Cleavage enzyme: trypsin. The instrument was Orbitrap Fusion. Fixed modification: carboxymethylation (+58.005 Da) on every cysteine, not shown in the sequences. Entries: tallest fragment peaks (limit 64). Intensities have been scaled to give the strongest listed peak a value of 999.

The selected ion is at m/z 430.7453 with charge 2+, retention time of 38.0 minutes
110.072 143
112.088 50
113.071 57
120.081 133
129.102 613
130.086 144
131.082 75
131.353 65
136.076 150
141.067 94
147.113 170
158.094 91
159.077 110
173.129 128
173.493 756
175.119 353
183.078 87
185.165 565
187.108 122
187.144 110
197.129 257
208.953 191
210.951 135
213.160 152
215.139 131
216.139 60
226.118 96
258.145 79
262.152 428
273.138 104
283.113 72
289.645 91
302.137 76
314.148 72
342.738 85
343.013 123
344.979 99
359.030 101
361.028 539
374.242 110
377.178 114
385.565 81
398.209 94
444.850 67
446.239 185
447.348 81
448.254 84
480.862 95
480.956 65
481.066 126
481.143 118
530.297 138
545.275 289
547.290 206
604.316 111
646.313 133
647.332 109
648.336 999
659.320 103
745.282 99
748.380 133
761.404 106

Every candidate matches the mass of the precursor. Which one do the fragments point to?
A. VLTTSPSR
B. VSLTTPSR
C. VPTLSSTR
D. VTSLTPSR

Candidate A.

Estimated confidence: 0.99
Peak annotations:
  175.119 y1
  262.152 y2
  446.239 y4
  547.290 y5
  648.336 y6
  761.404 y7
  213.160 b2
  158.094 y1-17
  185.165 a2
  112.088 imm(R-17)